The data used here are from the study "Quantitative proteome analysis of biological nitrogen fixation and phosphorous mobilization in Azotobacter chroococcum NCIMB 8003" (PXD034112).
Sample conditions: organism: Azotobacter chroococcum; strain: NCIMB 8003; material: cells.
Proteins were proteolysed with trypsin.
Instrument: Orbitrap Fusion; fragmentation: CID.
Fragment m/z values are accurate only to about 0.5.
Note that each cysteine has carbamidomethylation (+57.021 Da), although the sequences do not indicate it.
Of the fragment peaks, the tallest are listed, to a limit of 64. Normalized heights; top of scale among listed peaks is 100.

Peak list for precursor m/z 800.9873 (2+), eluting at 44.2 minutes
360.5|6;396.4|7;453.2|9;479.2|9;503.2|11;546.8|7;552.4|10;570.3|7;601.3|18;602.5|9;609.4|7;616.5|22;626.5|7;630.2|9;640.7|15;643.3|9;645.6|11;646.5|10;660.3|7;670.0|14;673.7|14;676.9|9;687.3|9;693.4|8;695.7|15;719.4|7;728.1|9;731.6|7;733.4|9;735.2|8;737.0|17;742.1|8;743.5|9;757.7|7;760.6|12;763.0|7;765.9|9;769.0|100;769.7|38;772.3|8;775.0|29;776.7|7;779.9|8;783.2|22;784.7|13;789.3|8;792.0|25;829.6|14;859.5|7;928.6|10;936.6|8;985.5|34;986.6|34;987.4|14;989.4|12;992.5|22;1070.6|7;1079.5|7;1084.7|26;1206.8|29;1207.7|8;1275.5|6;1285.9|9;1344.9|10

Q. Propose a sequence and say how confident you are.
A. KKM(+15.99)LVGVNVLADAVK
Confidence in the match: 99%

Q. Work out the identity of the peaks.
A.
* 503.2 = y5
* 616.5 = y6 or b5
* 645.6 = a6
* 728.1 = b14 2+ or y14-H2O 2+
* 737.0 = y14 2+
* 792.0 = parent-H2O 2+
* 829.6 = y8
* 928.6 = y9
* 985.5 = y10
* 1084.7 = y11
* 1344.9 = y13

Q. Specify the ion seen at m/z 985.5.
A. Peak m/z 985.5 -> y10: the last 10 residues (GVNVLADAVK), charge 1+.

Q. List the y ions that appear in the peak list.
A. y5, y8, y9, y10, y11, y13 and y14.

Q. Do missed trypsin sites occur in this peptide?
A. It contains 2, located after K1 and K2.